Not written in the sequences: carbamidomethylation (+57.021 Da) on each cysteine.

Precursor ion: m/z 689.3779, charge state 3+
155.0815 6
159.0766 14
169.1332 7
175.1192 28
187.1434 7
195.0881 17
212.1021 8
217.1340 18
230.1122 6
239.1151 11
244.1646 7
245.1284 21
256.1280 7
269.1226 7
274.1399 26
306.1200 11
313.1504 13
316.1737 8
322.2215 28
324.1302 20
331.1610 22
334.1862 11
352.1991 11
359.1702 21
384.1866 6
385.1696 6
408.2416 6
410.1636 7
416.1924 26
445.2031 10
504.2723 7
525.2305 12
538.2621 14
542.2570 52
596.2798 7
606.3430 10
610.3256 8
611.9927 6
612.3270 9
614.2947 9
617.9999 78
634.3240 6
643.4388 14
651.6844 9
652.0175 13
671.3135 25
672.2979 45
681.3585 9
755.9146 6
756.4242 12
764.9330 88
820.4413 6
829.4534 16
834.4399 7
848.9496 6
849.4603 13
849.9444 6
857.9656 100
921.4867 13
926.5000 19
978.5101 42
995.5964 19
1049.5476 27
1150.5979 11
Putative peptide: LTHGEPLVFGAEGDKAIRR
Certainty: 90%
Modifications: none
Formula: C91H148N28O27
Calculated monoisotopic mass: 2065.1069 Da
Mass error: +2.4 ppm
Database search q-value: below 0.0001
Source protein: Oxidoreductase,beta-subunit (FRAAL1050, Q0RRV0)
Protein's organism: Frankia alni
Observed mass: 2065.112 Da
Stretches of unproven order: P6-V8, F9-E12, G13-D14, K15-R18
Explained peaks:
155.0815 6 n/a
159.0766 14 n/a
169.1332 7 n/a
175.1192 28 y1
187.1434 7 a2
195.0881 17 n/a
212.1021 8 n/a
217.1340 18 n/a
230.1122 6 n/a
239.1151 11 n/a
244.1646 7 n/a
245.1284 21 n/a
256.1280 7 n/a
269.1226 7 n/a
274.1399 26 n/a
306.1200 11 int HGE-H2O
313.1504 13 n/a
316.1737 8 n/a
322.2215 28 y5(2+)
324.1302 20 int HGE
331.1610 22 n/a
334.1862 11 b3-H2O
352.1991 11 b3
359.1702 21 n/a
384.1866 6 n/a
385.1696 6 n/a
408.2416 6 y7(2+)
410.1636 7 n/a
416.1924 26 n/a
445.2031 10 n/a
504.2723 7 n/a
525.2305 12 n/a
538.2621 14 b5
542.2570 52 n/a
596.2798 7 n/a
606.3430 10 n/a
610.3256 8 y11(2+)
611.9927 6 n/a
612.3270 9 n/a
614.2947 9 n/a
617.9999 78 y17(3+)
634.3240 6 n/a
643.4388 14 y5
651.6844 9 y18(3+)
652.0175 13 y18(3+) 13C
671.3135 25 n/a
672.2979 45 n/a
681.3585 9 n/a
755.9146 6 n/a
756.4242 12 y14-NH3(2+)
764.9330 88 y14(2+)
820.4413 6 y15-H2O(2+)
829.4534 16 y15(2+)
834.4399 7 n/a
848.9496 6 n/a
849.4603 13 y16-NH3(2+)
849.9444 6 n/a
857.9656 100 y16(2+)
921.4867 13 n/a
926.5000 19 y17(2+)
978.5101 42 n/a
995.5964 19 n/a
1049.5476 27 n/a
1150.5979 11 n/a

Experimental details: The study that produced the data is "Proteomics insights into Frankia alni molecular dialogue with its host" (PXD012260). The sample was obtained from Frankia alni ACN14a. Experimental condition: strain: ACN14a. Protein digestion was performed with trypsin. Mass spectrometer: Q Exactive.